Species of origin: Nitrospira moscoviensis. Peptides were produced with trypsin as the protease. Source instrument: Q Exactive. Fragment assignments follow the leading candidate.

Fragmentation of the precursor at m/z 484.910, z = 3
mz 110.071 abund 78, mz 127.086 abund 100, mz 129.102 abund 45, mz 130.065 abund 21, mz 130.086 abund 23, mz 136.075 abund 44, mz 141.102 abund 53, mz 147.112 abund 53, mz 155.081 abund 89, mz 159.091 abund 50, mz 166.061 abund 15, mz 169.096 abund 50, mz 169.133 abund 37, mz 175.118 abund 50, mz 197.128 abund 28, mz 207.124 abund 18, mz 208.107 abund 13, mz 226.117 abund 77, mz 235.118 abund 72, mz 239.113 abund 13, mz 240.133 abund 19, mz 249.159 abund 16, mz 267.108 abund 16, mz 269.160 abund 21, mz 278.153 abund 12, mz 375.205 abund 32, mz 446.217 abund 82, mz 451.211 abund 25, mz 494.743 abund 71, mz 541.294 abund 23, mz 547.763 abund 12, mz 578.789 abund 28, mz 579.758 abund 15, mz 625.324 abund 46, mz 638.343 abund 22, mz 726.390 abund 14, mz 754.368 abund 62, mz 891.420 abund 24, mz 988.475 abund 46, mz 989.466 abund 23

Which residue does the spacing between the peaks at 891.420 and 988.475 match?
gap=97.055; residue=proline (P); residue mass=97.053

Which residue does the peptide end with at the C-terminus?
That is arginine (R).

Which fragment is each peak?
175.118: y(1); 625.324: y(5); 754.368: y(6); 891.420: y(7); 446.217: y(7)^2; 988.475: y(8); 494.743: y(8)^2; 578.789: y(10)^2; 155.081: b(2); 226.117: b(3); 208.107: b(3)-H2O; 127.086: a(2); 141.102: int. PA-CO; 169.096: int. PA; 207.124: int. PH-CO; 235.118: int. PH; 239.113: int. HE-CO; 240.133: int. PAA; 267.108: int. HE; 110.071: immonium H; 136.075: immonium Y

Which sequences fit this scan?
GPAAPAPHETVYSR (prob. 99%)

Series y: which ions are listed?
y1, y5, y6, y7, y8 and y10.

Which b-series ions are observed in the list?
b2 and b3.

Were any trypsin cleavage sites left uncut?
None.

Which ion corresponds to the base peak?
Assignment for m/z 127.086: a(2), i.e. the first 2 residues (GP), charge 1+, minus CO.